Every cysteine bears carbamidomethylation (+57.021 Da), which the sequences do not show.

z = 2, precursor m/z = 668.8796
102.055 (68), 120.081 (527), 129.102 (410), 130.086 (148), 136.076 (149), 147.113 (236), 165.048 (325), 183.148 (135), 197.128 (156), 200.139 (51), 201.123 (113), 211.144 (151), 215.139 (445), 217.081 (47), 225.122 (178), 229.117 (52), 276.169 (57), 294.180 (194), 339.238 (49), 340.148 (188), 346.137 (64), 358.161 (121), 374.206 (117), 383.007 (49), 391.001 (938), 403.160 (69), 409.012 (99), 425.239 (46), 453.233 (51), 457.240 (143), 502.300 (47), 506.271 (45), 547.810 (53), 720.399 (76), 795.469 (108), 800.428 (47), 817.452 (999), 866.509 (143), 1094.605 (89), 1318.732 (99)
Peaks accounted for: 147.113: y1; 294.180: y2; 457.240: y3; 795.469: y6; 866.509: y7; 1094.605: y9; 547.810: y9^2+; 358.161: b3; 129.102: y1-H2O; 130.086: y1-NH3; 276.169: y2-H2O; 425.239: y7-NH3^2+; 225.122: b2-H2O; 340.148: b3-H2O; 453.233: b4-H2O; 102.055: a1; 215.139: a2; 183.148: int PI-CO; 200.139: int AK; 201.123: int LD-CO; 211.144: int PI; 229.117: int LD; 339.238: int KPI; 374.206: int PIY; 502.300: int KPIY; 120.081: Imm-F; 136.076: Imm-Y
Candidate: ELDLAKPIYFK (very high, 99%)
Modified residues: none
Elemental formula: C65H101N13O17
Precursor error: +0.6 ppm
Cleavages seen: 7 of 10
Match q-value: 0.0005
Neutral mass: 1335.745 Da
Order not shown by the fragments: E1-L2, K6-I8

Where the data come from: The biological material was derived from Saccharomycopsis capsularis. Sample details: strain: NRRL Y-17639; genotype: wild type; material: cells; medium: YPD agar; time: vegetative growth, 3 days. Protein cleavage by trypsin. Source instrument: Q Exactive. Charge deconvolution was applied to those fragments whose charge was readable.